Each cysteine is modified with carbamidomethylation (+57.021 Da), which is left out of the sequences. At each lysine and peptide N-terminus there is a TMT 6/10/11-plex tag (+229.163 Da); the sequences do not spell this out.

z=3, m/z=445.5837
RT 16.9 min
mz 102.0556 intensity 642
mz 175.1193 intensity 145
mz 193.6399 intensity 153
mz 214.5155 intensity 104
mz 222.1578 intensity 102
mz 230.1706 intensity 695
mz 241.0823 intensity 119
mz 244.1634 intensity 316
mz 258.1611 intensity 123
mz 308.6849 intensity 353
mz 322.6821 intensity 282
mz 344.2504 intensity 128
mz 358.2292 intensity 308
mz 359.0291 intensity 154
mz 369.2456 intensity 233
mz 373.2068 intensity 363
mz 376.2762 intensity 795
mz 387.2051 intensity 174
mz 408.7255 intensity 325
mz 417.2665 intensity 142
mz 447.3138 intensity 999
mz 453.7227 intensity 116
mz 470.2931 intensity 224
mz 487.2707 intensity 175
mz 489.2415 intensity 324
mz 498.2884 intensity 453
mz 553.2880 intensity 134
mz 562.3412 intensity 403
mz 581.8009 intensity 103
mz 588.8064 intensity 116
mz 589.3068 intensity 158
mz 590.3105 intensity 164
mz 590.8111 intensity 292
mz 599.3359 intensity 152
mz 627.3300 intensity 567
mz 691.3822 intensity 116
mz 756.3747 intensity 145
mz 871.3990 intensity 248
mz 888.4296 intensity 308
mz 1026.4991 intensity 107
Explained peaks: 376.2762 is y1 | 447.3138 is y2 | 562.3412 is y3 | 691.3822 is y4 | 193.6399 is b1++ | 258.1611 is b2++ | 322.6821 is b3++ | 387.2051 is b4++ | 888.4296 is b5 | 498.2884 is b2-NH3 | 627.3300 is b3-NH3 | 756.3747 is b4-NH3 | 871.3990 is b5-NH3 | 102.0556 is imm E | 230.1706 is cleaved tag
Top hit: REEEDAK
Confidence in the match: 0.99
Not ruled out: -
Modified residues: only the fixed ones
Molecular formula: C50[13C]8H97N13[15N]2O20
Calculated mass: 1333.7243 Da
Mass error: +3.7 ppm
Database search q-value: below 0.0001
Protein's organism: Mus musculus
Observed mass: 1333.729 Da

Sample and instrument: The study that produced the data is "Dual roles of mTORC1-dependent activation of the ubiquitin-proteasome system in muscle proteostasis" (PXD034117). The sample originates from Mus musculus. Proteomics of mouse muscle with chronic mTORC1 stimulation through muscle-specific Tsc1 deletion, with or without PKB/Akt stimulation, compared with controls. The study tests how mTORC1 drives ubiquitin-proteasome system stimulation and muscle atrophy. Enzyme used for proteolysis: trypsin. The mass spectrometer used for acquisition was Q Exactive HF.